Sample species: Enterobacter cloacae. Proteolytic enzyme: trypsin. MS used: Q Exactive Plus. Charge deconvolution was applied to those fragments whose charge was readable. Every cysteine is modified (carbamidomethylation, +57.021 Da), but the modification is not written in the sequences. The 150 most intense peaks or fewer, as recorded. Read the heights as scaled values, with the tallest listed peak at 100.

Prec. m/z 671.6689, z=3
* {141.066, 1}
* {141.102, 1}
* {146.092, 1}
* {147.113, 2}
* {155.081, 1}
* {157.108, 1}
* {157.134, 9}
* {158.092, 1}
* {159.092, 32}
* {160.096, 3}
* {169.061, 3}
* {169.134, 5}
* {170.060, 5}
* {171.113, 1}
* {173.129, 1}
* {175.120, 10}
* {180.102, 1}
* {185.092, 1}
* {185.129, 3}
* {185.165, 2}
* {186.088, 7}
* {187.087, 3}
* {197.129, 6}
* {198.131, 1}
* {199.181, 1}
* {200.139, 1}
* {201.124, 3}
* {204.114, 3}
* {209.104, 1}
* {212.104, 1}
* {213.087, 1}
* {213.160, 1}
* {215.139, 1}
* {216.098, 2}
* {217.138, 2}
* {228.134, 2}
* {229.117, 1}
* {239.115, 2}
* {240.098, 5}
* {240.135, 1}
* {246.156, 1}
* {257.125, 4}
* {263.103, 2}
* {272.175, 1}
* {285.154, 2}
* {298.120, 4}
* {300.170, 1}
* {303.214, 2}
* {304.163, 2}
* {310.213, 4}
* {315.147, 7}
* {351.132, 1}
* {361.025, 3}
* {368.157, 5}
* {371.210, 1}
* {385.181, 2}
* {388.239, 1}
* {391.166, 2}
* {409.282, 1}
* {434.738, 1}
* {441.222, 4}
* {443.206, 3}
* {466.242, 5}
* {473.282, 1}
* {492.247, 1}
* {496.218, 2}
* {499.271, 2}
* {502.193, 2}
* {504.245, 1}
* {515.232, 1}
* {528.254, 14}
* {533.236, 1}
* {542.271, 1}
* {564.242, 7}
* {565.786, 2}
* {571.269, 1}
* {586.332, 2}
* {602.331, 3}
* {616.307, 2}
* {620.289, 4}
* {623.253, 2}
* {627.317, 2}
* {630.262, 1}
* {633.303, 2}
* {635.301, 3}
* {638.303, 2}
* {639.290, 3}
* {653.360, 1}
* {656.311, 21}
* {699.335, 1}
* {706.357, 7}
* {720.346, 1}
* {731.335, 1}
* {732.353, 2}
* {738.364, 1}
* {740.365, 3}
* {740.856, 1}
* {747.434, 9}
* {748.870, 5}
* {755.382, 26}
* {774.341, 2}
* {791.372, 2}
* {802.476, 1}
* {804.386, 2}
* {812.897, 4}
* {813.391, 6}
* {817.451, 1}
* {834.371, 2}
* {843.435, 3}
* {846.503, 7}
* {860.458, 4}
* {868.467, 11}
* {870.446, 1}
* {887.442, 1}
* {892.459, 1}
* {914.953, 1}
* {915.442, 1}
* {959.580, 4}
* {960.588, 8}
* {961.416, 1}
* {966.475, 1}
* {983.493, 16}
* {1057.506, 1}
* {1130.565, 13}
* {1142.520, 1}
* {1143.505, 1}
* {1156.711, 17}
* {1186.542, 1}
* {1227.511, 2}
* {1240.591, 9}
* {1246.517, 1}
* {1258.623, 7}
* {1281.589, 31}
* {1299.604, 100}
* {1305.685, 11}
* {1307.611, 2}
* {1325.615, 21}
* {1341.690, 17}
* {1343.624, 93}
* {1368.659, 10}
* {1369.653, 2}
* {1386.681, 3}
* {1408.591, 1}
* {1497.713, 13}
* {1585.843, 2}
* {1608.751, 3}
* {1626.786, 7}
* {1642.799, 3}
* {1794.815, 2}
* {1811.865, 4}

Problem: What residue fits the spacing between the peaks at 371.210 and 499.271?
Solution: A difference of 128.061 is observed; it matches glutamine (Q), residue mass 128.059.

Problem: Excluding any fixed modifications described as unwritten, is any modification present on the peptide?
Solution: The answer is no.

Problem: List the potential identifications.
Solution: ALWQQQQFDIVQSHER (0.99)

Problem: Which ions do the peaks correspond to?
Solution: 175.120 [y1], 304.163 [y2], 441.222 [y3], 528.254 [y4], 656.311 [y5], 868.467 [y7], 434.738 [y7²⁺], 983.493 [y8], 492.247 [y8²⁺], 1130.565 [y9], 565.786 [y9²⁺], 1386.681 [y11], 1642.799 [y13], 185.129 [b2], 371.210 [b3], 499.271 [b4], 755.382 [b6], 1258.623 [b10], 157.108 [y1-H2O], 158.092 [y1-NH3], 638.303 [y5-H2O], 639.290 [y5-NH3], 966.475 [y8-NH3], 1368.659 [y11-H2O], 1497.713 [y12-NH3], 748.870 [y12-H2O²⁺], 812.897 [y13-H2O²⁺], 813.391 [y13-NH3²⁺], 1811.865 [y14-NH3], 738.364 [b6-NH3], 157.134 [a2], 385.181 [internal QQQ], 443.206 [internal WQQ], 504.245 [internal QFDI], 159.092 [Imm-W], 160.096 [Imm-W M+1], 1369.653 [y11-H2O M+1]

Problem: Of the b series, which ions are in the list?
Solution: b2, b3, b4, b6 and b10.

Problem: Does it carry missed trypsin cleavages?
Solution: No missed sites.

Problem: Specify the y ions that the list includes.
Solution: y1, y2, y3, y4, y5, y7, y8, y9, y11 and y13.

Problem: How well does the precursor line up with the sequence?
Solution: The m/z calculates to 671.6694, so the error is -0.8 ppm.